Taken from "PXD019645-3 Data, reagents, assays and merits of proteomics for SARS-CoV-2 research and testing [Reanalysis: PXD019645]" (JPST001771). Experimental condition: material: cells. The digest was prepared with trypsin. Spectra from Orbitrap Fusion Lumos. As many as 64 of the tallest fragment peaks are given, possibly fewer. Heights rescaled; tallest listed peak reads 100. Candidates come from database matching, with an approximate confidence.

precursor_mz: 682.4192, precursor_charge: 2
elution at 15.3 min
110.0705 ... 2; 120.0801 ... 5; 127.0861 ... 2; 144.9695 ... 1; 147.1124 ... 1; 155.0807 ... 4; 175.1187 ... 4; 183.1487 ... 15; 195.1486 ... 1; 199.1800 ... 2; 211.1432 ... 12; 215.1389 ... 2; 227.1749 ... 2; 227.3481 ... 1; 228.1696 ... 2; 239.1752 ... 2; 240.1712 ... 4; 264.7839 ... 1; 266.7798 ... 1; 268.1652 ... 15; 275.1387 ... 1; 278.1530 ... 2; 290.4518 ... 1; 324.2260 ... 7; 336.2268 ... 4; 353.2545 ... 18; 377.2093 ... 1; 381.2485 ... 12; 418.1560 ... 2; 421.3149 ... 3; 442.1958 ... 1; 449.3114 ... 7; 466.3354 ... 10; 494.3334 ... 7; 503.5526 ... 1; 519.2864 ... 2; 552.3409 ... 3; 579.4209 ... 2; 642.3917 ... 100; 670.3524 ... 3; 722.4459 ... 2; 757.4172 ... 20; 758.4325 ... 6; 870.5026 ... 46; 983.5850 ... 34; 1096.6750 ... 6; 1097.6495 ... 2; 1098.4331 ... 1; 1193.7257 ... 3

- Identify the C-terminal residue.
  Arginine, written R.

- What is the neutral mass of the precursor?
  Take the m/z, subtract 1.00728, multiply what remains by 2, and you get 1362.824 Da.

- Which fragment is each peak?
  175.12 y1, 642.39 y6, 757.42 y7, 870.50 y8, 983.59 y9, 1096.68 y10, 1193.73 y11, 268.17 b3, 381.25 b4, 494.33 b5, 722.45 b7, 240.17 a3, 353.25 a4, 466.34 a5, 127.09 internal GP-CO, 155.08 internal GP, 183.15 internal PL-CO, 199.18 internal LL-CO, 211.14 internal PL, 227.17 internal LL, 324.23 internal PLL, 552.34 internal PLLLD

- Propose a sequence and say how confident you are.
  LGPLLLDPSLAVR
Probability correct: 99%

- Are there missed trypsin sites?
  The peptide contains none.

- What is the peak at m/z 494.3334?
  The m/z 494.3334 peak is b5, meaning the first 5 residues (LGPLL), charge 1+.